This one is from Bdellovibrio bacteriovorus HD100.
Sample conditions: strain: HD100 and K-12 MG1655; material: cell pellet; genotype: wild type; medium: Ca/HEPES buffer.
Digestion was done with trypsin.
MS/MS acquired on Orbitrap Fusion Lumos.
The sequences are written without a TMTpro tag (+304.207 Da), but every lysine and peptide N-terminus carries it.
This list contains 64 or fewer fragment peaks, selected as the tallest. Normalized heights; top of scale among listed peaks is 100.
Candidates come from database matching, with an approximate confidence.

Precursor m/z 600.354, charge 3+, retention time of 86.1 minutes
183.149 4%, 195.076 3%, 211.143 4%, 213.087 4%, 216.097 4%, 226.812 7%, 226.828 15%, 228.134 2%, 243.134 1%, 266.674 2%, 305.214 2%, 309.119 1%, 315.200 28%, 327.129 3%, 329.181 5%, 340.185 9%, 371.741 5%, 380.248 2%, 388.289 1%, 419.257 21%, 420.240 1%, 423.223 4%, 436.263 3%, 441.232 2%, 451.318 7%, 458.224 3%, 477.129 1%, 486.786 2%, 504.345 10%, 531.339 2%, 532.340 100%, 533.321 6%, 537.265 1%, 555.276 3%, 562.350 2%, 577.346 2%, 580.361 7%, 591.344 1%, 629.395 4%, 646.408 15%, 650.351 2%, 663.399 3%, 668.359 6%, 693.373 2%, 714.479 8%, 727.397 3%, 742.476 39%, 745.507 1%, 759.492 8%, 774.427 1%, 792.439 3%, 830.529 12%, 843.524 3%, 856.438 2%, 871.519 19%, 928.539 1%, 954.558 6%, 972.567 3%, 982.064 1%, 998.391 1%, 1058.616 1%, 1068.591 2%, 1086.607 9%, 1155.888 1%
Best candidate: DILLAIEM[Oxidation]EK, good, 90%
Theoretical neutral mass: 1798.0407 Da
Explained intensity: 16%
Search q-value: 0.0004
Protein: Penicillin-binding protein 1A (mrcA, Q6MRC8)
Position in protein: 148-157
Protein's organism: Bdellovibrio bacteriovorus
Order not shown by the fragments: none
Annotation:
183.149 4% n/a, 195.076 3% n/a, 211.143 4% n/a, 213.087 4% n/a, 216.097 4% n/a, 226.812 7% n/a, 226.828 15% n/a, 228.134 2% n/a, 243.134 1% n/a, 266.674 2% n/a, 305.214 2% tag ion, 309.119 1% n/a, 315.200 28% n/a, 327.129 3% n/a, 329.181 5% n/a, 340.185 9% n/a, 371.741 5% n/a, 380.248 2% n/a, 388.289 1% n/a, 419.257 21% n/a, 420.240 1% b1, 423.223 4% n/a, 436.263 3% n/a, 441.232 2% n/a, 451.318 7% y1, 458.224 3% n/a, 477.129 1% n/a, 486.786 2% n/a, 504.345 10% n/a, 531.339 2% n/a, 532.340 100% n/a, 533.321 6% b2, 537.265 1% n/a, 555.276 3% n/a, 562.350 2% y2-H2O, 577.346 2% n/a, 580.361 7% y2, 591.344 1% n/a, 629.395 4% n/a, 646.408 15% b3, 650.351 2% n/a, 663.399 3% y3-CH4SO, 668.359 6% n/a, 693.373 2% n/a, 714.479 8% n/a, 727.397 3% y3, 742.476 39% n/a, 745.507 1% n/a, 759.492 8% b4, 774.427 1% n/a, 792.439 3% y4-CH4SO, 830.529 12% b5, 843.524 3% n/a, 856.438 2% y4, 871.519 19% n/a, 928.539 1% n/a, 954.558 6% n/a, 972.567 3% n/a, 982.064 1% n/a, 998.391 1% n/a, 1058.616 1% n/a, 1068.591 2% n/a, 1086.607 9% n/a, 1155.888 1% n/a